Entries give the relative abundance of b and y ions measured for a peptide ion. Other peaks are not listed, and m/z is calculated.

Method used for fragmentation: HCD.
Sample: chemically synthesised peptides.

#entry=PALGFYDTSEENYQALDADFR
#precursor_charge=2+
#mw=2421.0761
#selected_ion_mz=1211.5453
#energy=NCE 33
|m/z|int|annotation|
|---:|---:|---:|
|169.097|93|b2|
|175.119|83|y1|
|322.187|100|y2|
|508.251|24|y4|
|1212.564|80|y10|

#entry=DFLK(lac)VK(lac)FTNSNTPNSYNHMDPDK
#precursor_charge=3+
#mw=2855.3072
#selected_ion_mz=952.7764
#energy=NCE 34
|m/z|int|annotation|
|---:|---:|---:|
|147.113|56|y1|
|263.103|83|b2|
|359.193|100|y3|
|376.187|27|b3|
|474.219|18|y4|
|576.303|31|b4|
|659.280|13|y11²⁺|
|675.371|13|b5|
|991.421|15|y17²⁺|
|1317.553|66|y11|

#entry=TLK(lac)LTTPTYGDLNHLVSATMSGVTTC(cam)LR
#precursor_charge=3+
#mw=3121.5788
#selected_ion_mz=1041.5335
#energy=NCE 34
|m/z|int|annotation|
|---:|---:|---:|
|175.119|34|y1|
|215.139|15|b2|
|288.203|6|y2|
|325.668|2|y5²⁺|
|403.713|14|y7²⁺|
|415.255|94|b3|
|528.339|9|b4|
|806.419|5|y7|
|1382.677|100|y13|

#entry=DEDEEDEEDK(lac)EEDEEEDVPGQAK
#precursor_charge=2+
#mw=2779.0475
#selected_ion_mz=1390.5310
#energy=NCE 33
|m/z|int|annotation|
|---:|---:|---:|
|147.113|3|y1|
|218.150|4|y2|
|245.077|14|b2|
|360.104|5|b3|
|403.230|9|y4|
|489.146|10|b4|
|500.283|100|y5|
|599.351|13|y6|
|618.189|8|b5|
|843.421|4|y8|
|862.258|3|b7|
|972.463|6|y9|
|991.301|4|b8|
|1101.506|6|y10|
|1216.533|4|y11|
|1345.575|7|y12|
|1474.618|6|y13|
|1674.734|4|y14|

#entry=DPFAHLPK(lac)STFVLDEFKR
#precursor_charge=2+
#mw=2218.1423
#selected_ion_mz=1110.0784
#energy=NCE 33
|m/z|int|annotation|
|---:|---:|---:|
|175.119|11|y1|
|213.087|3|b2|
|360.155|12|b3|
|431.193|10|b4|
|450.282|6|y3|
|568.251|36|b5|
|579.325|24|y4|
|657.330|1|b11²⁺|
|681.336|26|b6|
|694.352|3|y5|
|769.914|7|y12²⁺|
|807.436|4|y6|
|826.456|1|y13²⁺|
|894.986|2|y14²⁺|
|906.504|2|y7|
|930.504|2|y15²⁺|
|978.504|1|b8|
|1004.039|1|y16²⁺|
|1052.565|7|y17²⁺|
|1053.573|9|y8|
|1154.620|4|y9|
|1241.652|8|y10|
|1441.769|4|y11|
|1525.805|1|b13|
|1538.821|100|y12|
|1651.905|16|y13|
|1788.964|5|y14|
|1860.001|1|y15|

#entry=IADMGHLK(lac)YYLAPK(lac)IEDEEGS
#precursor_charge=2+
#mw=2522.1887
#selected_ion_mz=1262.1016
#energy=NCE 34
|m/z|int|annotation|
|---:|---:|---:|
|106.050|3|y1|
|163.071|4|y2|
|185.128|2|b2|
|292.114|6|y3|
|300.155|5|b3|
|421.157|2|y4|
|488.217|3|b5|
|536.183|2|y5|
|625.276|60|b6|
|632.805|4|b10²⁺|
|665.226|4|y6|
|738.360|66|b7|
|778.310|6|y7|
|938.476|100|b8|
|1075.479|46|y9|
|1101.540|79|b9|
|1146.516|7|y10|
|1264.603|82|b10|
|1377.687|63|b11|
|1448.724|85|b12|
|1745.893|5|b14|

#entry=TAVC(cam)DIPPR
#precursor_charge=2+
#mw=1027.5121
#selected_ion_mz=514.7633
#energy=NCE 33
|m/z|int|annotation|
|---:|---:|---:|
|173.092|67|b2|
|175.119|20|y1|
|272.160|9|b3|
|272.172|7|y2|
|369.224|88|y3|
|379.187|14|y6²⁺|
|428.721|4|y7²⁺|
|432.191|1|b4|
|482.309|71|y4|
|547.218|4|b5|
|597.336|47|y5|
|660.302|1|b6|
|757.355|100|b7|
|757.366|100|y6|
|856.435|44|y7|
|927.472|5|y8|

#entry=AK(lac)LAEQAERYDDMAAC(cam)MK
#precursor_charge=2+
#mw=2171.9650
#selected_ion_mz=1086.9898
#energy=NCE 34
|m/z|int|annotation|
|---:|---:|---:|
|147.113|43|y1|
|272.160|100|b2|
|278.153|40|y2|
|385.245|47|b3|
|456.282|18|b4|
|731.844|30|b12²⁺|
|797.364|10|b13²⁺|
|1069.564|18|b9|
|1347.654|31|b11|
|1462.681|63|b12|
|1593.721|13|b13|
|1664.758|17|b14|
|1735.796|34|b15|

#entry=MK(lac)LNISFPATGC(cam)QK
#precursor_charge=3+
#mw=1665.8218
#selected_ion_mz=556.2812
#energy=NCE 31
|m/z|int|annotation|
|---:|---:|---:|
|138.089|7|y2²⁺|
|147.113|100|y1|
|280.149|12|b4²⁺|
|332.164|74|b2|
|380.207|20|b6²⁺|
|445.248|39|b3|
|492.223|33|y4|
|498.234|2|y9²⁺|
|502.268|4|b8²⁺|
|554.776|10|y10²⁺|
|559.291|70|b4|
|593.271|2|y5|
|672.375|47|b5|
|759.407|21|b6|
|906.475|20|b7|
|1003.528|2|b8|

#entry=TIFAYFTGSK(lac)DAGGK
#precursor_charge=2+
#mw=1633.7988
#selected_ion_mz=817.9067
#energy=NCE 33
|m/z|int|annotation|
|---:|---:|---:|
|147.113|12|y1|
|204.134|10|y2|
|215.139|82|b2|
|261.156|23|y3|
|332.193|32|y4|
|362.207|67|b3|
|433.245|25|b4|
|447.220|25|y5|
|647.336|16|y6|
|734.368|19|y7|
|791.389|67|y8|
|892.437|91|y9|
|1039.505|100|y10|
|1202.569|67|y11|
|1273.606|36|y12|
|1420.674|37|y13|

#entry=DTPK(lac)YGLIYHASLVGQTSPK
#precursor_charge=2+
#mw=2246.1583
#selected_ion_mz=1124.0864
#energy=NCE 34
|m/z|int|annotation|
|---:|---:|---:|
|147.113|36|y1|
|244.166|98|y2|
|331.198|35|y3|
|514.251|23|b4|
|617.325|32|y6|
|916.510|43|y9|
|987.547|53|y10|
|1123.567|69|b9|
|1124.606|100|y11|
|1287.669|66|y12|
|1400.753|32|y13|
|1570.859|21|y15|
|1733.922|22|y16|

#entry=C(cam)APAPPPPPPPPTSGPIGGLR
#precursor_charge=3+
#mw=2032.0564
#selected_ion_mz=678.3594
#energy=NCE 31
|m/z|int|annotation|
|---:|---:|---:|
|175.119|100|y1|
|232.075|49|b2|
|288.203|13|y2|
|306.695|3|y6²⁺|
|329.128|19|b3|
|335.206|3|y7²⁺|
|400.165|28|b4|
|429.246|1|y9²⁺|
|477.772|11|y10²⁺|
|497.218|75|b5|
|526.298|40|y11²⁺|
|574.825|28|y12²⁺|
|594.270|40|b6|
|612.383|5|y6|
|623.351|24|y13²⁺|
|671.878|54|y14²⁺|
|691.323|17|b7|
|720.404|14|y15²⁺|
|756.436|9|y8|
|768.930|15|y16²⁺|
|788.376|1|b8|
|817.457|9|y17²⁺|
|857.484|1|y9|
|885.429|1|b9|
|954.537|40|y10|
|982.482|2|b10|
|1051.589|62|y11|
|1148.642|59|y12|
|1245.695|15|y13|
|1439.801|2|y15|

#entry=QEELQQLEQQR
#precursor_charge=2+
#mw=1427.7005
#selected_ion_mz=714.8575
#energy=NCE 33
|m/z|int|annotation|
|---:|---:|---:|
|175.119|39|y1|
|258.108|15|b2|
|303.178|5|y2|
|387.151|14|b3|
|431.236|12|y3|
|500.235|3|b4|
|560.279|16|y4|
|673.363|24|y5|
|801.421|100|y6|
|929.480|20|y7|
|1042.564|9|y8|
|1171.607|14|y9|
|1300.649|2|y10|